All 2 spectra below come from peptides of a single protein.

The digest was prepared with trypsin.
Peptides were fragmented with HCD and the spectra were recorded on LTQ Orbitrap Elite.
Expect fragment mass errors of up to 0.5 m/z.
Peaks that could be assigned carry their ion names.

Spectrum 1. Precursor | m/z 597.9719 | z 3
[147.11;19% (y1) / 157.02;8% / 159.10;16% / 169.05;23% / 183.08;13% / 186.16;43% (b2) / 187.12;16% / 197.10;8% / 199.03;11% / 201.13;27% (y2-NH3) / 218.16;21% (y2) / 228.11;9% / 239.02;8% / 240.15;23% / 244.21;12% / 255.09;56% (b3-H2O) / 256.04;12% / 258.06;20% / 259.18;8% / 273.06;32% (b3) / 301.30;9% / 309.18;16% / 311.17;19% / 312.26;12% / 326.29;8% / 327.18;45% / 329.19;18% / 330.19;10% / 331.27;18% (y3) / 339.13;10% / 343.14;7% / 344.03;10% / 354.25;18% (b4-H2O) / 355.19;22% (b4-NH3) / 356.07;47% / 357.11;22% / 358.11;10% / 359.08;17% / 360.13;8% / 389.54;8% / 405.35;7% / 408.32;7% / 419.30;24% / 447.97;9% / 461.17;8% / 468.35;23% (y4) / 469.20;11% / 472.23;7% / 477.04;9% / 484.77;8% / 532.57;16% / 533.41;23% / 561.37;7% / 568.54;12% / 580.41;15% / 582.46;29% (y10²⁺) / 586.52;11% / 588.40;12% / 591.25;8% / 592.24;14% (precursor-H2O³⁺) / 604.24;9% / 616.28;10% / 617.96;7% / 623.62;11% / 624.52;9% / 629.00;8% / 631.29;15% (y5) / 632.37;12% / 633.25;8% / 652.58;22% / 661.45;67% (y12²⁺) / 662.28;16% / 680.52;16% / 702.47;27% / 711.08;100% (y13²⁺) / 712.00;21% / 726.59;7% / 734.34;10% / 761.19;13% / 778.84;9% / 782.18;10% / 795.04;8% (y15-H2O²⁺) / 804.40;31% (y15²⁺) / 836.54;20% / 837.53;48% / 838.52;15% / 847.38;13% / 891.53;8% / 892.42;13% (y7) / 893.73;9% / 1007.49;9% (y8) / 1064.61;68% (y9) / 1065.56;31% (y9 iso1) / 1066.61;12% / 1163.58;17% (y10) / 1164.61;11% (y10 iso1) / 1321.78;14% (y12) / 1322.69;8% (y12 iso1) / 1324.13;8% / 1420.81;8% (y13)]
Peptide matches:
#1 ANSVVGTVGDNFYHIAK (prob. 99%)

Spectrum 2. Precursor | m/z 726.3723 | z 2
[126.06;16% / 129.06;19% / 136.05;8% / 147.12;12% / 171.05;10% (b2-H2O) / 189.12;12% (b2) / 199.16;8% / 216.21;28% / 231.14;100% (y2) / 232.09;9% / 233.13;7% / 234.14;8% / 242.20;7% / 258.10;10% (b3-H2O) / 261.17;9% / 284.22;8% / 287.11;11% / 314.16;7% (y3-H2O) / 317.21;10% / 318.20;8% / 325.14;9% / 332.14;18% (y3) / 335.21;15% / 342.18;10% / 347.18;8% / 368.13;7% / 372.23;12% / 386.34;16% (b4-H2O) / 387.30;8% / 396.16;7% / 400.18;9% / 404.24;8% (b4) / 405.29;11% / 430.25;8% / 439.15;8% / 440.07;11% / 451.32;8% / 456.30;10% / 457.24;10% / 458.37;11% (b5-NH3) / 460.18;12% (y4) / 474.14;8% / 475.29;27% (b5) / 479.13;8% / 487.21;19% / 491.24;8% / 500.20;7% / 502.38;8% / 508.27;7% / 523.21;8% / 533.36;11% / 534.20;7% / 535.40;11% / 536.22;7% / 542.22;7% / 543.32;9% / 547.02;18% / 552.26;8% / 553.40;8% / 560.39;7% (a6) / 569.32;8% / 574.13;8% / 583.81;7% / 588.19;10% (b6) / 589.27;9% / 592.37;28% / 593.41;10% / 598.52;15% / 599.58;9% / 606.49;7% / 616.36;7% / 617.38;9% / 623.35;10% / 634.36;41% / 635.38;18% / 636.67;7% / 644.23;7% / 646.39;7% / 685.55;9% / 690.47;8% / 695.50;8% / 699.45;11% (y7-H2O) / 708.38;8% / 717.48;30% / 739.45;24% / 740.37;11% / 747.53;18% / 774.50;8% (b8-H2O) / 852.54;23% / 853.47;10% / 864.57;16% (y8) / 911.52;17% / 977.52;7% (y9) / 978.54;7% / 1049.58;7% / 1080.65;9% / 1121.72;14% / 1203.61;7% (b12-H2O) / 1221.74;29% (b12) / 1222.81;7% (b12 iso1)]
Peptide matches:
#1 STSQAIFGLSKTPD (prob. 99%)

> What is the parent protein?
Extracellular solute-binding protein family 1 (Ccel_1133, B8HZZ0, Ruminiclostridium cellulolyticum).

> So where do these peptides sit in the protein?
ANSVVGTVGDNFYHIAK (332-348), STSQAIFGLSKTPD (422-435).

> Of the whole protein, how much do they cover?
7% of the protein: 31 of 451 residues.